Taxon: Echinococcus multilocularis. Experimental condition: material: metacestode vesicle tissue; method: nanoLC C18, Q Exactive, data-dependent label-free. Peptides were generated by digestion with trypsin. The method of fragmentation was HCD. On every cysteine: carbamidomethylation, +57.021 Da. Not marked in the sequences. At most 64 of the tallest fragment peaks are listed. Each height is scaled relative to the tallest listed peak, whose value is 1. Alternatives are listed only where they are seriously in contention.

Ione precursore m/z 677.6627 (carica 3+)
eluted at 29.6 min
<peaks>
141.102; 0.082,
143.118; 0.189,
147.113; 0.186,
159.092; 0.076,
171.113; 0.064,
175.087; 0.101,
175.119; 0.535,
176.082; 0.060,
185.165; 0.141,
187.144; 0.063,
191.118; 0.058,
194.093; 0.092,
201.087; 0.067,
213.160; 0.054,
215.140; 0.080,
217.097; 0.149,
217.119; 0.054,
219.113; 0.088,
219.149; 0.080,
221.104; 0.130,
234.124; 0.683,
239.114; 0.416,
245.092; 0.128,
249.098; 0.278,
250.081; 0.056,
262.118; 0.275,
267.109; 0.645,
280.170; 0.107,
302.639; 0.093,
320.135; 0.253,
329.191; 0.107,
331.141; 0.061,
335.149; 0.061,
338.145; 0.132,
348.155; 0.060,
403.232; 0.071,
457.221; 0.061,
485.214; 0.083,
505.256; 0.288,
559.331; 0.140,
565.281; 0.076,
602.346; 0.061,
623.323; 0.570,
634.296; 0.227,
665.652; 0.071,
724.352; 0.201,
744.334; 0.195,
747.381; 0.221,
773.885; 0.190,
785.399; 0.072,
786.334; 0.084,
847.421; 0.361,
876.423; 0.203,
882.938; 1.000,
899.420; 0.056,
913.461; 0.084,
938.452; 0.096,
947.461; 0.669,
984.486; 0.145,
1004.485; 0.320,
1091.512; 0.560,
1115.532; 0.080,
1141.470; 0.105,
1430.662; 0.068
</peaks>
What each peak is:
175.12: y1
403.23: y3
559.33: y4
280.17: y4(2+)
623.32: y10(2+)
724.35: y12(2+)
773.89: y13(2+)
847.42: y14(2+)
565.28: y14(3+)
882.94: y15(2+)
947.46: y16(2+)
267.11: b2
338.15: b3
485.21: b4
786.33: b7
899.42: b8
984.49: y8-NH3
1115.53: y9-NH3
1430.66: y12-NH3
938.45: y16-H2O(2+)
249.10: b2-H2O
320.14: b3-H2O
239.11: a2
457.22: a4
191.12: AF-CO internal
201.09: EA internal
219.11: AF internal
331.14: MAQ internal
348.16: EAF internal
Call: HEAFVSDLMAQQDRVER
Estimated probability: 99%
Explained intensity: 55%; Backbone bonds with an ion: 10 of 16; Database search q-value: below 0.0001; From protein: Alpha actinin sarcomeric (EmuJ_000856100, A0A068Y8Y2); Observed mass: 2029.966 Da; Order taken from the database: S6-D7, M9-D13, V15-E16
Probable second peptide in the scan: NFSGAEIEGLCR, 2+, precursor 676.82. Ions: b2 262.12, y2 335.15, y4 505.26, y5 634.30, y6 747.38, y7 876.42, y9 1004.49, y10 1091.51